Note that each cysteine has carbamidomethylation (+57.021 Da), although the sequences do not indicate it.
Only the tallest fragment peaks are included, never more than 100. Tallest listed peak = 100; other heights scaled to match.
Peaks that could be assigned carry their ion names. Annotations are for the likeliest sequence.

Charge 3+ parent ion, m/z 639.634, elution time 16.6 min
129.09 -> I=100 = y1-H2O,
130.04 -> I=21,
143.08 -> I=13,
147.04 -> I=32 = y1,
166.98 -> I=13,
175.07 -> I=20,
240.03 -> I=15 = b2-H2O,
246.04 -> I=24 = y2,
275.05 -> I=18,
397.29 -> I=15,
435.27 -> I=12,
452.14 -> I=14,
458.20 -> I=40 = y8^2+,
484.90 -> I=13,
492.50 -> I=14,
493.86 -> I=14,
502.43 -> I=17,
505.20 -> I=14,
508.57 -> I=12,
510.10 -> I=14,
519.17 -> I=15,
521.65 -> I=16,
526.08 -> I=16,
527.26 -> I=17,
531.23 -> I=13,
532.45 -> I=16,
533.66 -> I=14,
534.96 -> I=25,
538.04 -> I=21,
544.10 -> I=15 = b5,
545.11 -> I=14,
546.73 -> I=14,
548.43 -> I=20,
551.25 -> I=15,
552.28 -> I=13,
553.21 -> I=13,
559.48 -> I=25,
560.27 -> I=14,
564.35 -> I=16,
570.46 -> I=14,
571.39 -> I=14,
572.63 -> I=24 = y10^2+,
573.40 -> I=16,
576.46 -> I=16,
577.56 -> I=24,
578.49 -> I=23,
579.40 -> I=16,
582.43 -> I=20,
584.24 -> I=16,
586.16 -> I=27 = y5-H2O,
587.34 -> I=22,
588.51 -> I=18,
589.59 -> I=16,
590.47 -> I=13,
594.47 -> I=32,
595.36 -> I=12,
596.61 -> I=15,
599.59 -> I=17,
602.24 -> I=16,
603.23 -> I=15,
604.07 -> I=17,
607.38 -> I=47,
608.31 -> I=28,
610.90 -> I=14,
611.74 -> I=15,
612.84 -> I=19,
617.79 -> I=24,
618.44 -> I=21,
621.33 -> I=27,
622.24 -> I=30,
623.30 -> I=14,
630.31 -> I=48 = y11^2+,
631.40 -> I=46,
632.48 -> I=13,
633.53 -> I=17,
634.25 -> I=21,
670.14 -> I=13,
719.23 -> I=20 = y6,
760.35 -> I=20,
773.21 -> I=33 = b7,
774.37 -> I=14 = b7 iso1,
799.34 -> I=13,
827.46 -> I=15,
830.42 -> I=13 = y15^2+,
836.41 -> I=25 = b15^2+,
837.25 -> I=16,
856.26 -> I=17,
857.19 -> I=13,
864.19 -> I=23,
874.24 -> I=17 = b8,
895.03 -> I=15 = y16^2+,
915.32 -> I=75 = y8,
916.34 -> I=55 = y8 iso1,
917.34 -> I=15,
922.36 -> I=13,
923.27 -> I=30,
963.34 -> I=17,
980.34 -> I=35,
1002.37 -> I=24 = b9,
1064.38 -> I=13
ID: KEDNGNDTKPVDENDVK [0.99]
Modified residues: none | Bond coverage: 10 of 16 | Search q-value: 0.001 | Species: Exaiptasia diaphana

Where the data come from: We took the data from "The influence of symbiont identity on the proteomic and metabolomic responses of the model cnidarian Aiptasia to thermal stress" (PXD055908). Organism: Exaiptasia diaphana. Proteolytic enzyme: trypsin. Mass spectrometer Orbitrap Fusion Lumos, fragmentation HCD. Fragment masses are of low resolution, good to about 0.5 m/z.